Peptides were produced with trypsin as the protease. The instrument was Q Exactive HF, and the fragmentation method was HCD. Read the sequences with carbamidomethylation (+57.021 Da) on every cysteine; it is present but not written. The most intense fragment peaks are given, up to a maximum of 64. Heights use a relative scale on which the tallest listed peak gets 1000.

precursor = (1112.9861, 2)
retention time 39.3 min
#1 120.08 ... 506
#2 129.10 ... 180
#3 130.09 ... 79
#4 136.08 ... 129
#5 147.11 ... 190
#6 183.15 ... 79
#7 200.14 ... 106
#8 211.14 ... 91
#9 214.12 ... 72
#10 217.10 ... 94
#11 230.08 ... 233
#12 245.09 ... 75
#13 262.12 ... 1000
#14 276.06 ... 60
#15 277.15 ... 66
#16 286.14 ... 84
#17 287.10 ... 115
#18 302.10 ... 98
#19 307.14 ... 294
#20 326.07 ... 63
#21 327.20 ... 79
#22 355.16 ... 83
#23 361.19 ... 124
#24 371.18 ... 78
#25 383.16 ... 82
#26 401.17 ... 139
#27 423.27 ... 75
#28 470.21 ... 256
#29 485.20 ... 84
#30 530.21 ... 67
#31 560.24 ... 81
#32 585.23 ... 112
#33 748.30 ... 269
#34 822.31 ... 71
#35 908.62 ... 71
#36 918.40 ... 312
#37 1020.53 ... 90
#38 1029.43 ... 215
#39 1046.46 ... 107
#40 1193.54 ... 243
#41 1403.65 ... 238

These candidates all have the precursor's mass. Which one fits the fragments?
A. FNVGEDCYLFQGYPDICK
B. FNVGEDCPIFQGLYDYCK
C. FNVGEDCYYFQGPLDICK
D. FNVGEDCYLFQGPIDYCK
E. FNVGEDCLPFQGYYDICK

Candidate B.

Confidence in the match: secure
Fragment annotation:
  262.12 b2
  120.08 imm F
  918.40 y7
  307.14 y2
  748.30 y5
  470.21 y3
  1193.54 y9
  1403.65 y11
  1029.43 y8-NH3
  147.11 y1
  129.10 y1-H2O
  136.08 imm Y
  361.19 b3
  585.23 y4
  1046.46 y8
  211.14 int PI
  286.14 int VGE
  130.09 y1-NH3
  183.15 int PI-CO
  245.09 b2-NH3
  214.12 int NV
  822.31 b7
  277.15 int LY
  276.06 int DC